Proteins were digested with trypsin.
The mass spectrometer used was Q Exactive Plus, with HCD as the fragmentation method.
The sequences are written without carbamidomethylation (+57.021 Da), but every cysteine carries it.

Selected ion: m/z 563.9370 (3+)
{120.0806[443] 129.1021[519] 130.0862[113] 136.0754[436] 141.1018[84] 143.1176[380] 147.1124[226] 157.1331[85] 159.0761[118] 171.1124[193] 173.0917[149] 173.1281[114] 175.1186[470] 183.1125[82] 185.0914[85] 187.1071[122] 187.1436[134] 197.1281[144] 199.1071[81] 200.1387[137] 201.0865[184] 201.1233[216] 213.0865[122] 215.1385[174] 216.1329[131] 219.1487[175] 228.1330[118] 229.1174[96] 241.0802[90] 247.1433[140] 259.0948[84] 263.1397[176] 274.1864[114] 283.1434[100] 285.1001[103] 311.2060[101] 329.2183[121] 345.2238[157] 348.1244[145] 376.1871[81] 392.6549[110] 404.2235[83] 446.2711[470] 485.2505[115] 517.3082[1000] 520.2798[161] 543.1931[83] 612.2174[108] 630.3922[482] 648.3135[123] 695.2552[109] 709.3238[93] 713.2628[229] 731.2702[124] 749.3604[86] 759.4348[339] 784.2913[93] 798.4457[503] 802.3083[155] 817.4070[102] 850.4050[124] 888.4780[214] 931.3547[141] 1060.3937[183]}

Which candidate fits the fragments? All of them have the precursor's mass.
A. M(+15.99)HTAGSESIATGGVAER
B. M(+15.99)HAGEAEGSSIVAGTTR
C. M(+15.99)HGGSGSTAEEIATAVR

Option: C; peptide: M(+15.99)HGGSGSTAEEIATAVR. Ion matches (b and y): 2 for A, 2 for B and 14 for C.

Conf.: 90%
Matched peaks:
175.1186: y1
274.1864: y2
285.1001: b2
345.2238: y3
392.6549: b9-H2O++
446.2711: y4
517.3082: y5
543.1931: b6
612.2174: b7-H2O
630.3922: y6
713.2628: b8-H2O
731.2702: b8
759.4348: y7
802.3083: b9
888.4780: y8
931.3547: b10
1060.3937: b11